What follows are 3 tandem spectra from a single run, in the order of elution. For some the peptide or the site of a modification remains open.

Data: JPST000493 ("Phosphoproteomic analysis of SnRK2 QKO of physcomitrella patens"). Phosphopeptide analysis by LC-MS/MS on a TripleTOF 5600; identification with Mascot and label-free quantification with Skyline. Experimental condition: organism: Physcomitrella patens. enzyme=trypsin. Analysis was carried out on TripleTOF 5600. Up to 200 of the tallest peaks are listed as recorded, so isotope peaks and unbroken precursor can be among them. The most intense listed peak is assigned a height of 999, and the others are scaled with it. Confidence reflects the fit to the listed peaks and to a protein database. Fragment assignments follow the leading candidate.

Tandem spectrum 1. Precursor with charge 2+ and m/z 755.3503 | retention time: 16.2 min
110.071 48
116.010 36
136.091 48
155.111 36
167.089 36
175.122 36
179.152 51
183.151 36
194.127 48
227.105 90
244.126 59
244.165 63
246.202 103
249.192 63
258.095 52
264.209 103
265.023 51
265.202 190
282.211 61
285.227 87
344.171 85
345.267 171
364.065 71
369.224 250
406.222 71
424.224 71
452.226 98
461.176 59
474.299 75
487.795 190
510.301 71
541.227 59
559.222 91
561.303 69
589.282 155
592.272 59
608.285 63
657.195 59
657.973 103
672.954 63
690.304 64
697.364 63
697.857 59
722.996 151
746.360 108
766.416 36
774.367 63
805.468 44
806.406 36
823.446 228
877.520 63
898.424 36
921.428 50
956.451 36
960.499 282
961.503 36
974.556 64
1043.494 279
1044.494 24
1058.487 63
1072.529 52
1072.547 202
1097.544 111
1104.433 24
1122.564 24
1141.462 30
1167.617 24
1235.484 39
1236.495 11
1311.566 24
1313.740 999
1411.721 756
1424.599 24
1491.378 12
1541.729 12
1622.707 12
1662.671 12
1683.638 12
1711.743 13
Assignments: 960.499 = y10-H3PO4 | 1043.494 = b12-H3PO4 | 369.224 = y3 | 823.446 = y9-H3PO4 | 589.282 = b6 | 1097.544 = y11-H3PO4 | 746.360 = precursor-H2O²⁺ | 452.226 = b5 | 774.367 = b9 | 1058.487 = y10 | 244.126 = b3 | 921.428 = y9 | 110.071 = imm(H) | 956.451 = b11-H2O | 175.122 = y1 | 766.416 = y8-H3PO4 | 961.503 = y10-H3PO4+i | 1141.462 = b12 | 1044.494 = b12-H3PO4+i
First choice: ATAAHHGGASLS(+79.97)PPR [80%]; alternatively ATAAHHGGAS(+79.97)LSPPR [20%]
The peaks do not settle the modification site.

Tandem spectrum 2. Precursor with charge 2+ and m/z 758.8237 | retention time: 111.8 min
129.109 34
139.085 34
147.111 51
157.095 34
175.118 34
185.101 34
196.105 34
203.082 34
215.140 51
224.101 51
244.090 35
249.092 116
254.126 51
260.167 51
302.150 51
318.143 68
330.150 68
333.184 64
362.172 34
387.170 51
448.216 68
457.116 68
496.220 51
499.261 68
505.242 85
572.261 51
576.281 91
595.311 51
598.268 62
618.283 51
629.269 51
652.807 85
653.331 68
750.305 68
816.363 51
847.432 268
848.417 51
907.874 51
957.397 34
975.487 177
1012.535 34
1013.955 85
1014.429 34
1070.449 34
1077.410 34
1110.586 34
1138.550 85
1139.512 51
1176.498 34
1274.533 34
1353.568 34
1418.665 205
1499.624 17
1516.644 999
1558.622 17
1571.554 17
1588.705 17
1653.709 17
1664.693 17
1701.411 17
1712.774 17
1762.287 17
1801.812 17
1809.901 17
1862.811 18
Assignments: 1516.644 = precursor | 847.432 = y9 | 975.487 = y11 | 576.281 = y6 | 505.242 = y5 | 652.807 = y14-H3PO4²⁺ | 1138.550 = y12 | 318.143 = internal-PYG | 448.216 = y4 | 750.305 = precursor-NH3²⁺ | 333.184 = y3 | 629.269 = b8-H3PO4 | 175.118 = y1
First choice: GGS(+79.97)PYGAGTLAGDGTR [99%]
Formula: C59H94N19O26P
Explained intensity: 48%

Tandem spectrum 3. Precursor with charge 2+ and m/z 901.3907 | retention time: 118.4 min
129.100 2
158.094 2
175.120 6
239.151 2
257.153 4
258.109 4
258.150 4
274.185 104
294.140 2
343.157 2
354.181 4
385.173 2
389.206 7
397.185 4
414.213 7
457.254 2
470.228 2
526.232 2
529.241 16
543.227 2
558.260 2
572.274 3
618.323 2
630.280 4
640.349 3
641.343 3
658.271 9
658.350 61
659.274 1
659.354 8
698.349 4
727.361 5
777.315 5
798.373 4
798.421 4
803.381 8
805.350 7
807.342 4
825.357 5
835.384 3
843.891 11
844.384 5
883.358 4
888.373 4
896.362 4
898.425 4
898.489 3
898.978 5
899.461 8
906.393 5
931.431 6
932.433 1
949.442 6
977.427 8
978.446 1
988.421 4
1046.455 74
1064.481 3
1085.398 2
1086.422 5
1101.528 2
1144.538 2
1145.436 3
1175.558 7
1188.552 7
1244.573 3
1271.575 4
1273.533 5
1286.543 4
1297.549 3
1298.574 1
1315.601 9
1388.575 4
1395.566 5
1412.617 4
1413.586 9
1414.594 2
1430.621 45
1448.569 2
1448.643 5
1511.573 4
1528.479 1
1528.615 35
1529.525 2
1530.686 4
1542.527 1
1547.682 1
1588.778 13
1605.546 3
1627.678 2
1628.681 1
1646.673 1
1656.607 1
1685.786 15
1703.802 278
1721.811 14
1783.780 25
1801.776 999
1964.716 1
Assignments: 274.185 = y2 | 1046.455 = b10-H3PO4 | 658.350 = y6 | 1430.621 = b14-H3PO4 | 1528.615 = b14 | 529.241 = b5 | 1588.778 = y15-H3PO4 | 843.891 = y15²⁺ | 1315.601 = b13-H3PO4 | 1413.586 = b13 | 659.354 = y6+i | 977.427 = b9 | 899.461 = y9-H3PO4 | 805.350 = b7 | 414.213 = b4 | 1175.558 = y11-H3PO4 | 175.120 = y1 | 949.442 = a9 | 1395.566 = b13-H2O | 906.393 = b8 | 1273.533 = y11 | 825.357 = y7 | 258.109 = b3 | 397.185 = b4-NH3 | 807.342 = y7-H2O | 798.421 = y8-H3PO4 | 1388.575 = y12 | 1511.573 = b14-NH3 | 835.384 = y15-NH3²⁺ | 1244.573 = b12-H3PO4 | 641.343 = y6-NH3 | 640.349 = y6-H2O | 158.094 = y1-NH3 | 385.173 = internal-PTAD | 1627.678 = b15 | 1414.594 = b13+i | 1628.681 = b15+i
First choice: DAARDEFTAS(+79.97)PTADVR [80%]; alternatively DAARDEFT(+79.97)ASPTADVR [5%]
The peaks do not settle the modification site.